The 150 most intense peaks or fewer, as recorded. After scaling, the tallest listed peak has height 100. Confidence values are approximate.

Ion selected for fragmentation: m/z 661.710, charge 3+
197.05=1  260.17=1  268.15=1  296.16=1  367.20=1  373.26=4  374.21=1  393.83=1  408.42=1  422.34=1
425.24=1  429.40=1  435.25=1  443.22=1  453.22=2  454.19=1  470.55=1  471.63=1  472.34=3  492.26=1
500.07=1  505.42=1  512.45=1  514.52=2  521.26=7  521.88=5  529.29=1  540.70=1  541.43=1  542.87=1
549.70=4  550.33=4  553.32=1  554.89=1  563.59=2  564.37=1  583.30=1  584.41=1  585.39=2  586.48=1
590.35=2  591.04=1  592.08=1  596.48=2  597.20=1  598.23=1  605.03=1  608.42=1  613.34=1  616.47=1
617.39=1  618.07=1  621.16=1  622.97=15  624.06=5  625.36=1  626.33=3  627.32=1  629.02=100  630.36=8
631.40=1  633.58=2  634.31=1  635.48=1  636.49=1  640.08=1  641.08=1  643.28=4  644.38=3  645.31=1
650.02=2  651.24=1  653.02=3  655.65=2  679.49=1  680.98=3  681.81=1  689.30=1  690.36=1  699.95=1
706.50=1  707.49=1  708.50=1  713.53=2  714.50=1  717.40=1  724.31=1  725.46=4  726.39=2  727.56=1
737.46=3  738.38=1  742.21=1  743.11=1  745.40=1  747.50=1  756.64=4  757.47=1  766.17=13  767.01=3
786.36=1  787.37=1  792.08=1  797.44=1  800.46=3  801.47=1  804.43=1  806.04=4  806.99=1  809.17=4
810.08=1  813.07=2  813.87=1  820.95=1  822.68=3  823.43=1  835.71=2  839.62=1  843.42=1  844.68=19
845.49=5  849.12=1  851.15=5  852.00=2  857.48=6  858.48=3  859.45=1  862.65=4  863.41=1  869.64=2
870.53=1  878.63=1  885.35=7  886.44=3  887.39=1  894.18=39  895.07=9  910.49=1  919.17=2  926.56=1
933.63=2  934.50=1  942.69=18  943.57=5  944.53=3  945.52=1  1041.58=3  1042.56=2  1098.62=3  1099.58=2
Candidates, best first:
1. VPVAKMVC[+57.0215]GPSGSQLVLLK - 99%
Modifications: carbamidomethylation on C8
Bond coverage: 14 of 18
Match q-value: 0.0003
Measured neutral mass: 1982.108 Da
Identified fragments: 373.26 y3 | 472.34 y4 | 800.46 y7 | 857.48 y8 | 1041.58 y10 | 521.26 y10++ | 1098.62 y11 | 809.17 y15++ | 844.68 y16++ | 894.18 y17++ | 942.69 y18++ | 629.02 y18+++ | 626.33 b6 | 725.46 b7 | 806.04 b16++ | 862.65 b17++ | 919.17 b18++ | 622.97 y18-H2O+++ or y18-NH3+++ | 374.21 y3 isotope | 627.32 b6 isotope | 726.39 b7 isotope | 801.47 y7 isotope | 858.48 y8 isotope | 1042.56 y10 isotope | 1099.58 y11 isotope

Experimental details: Recorded for this sample: run type: standard; material: synthetic tryptic peptide pool. MS/MS on Orbitrap Fusion ETD, fragmentation by CID. The fragment scans are low resolution (about ±0.5 m/z). Source: synthetic peptides.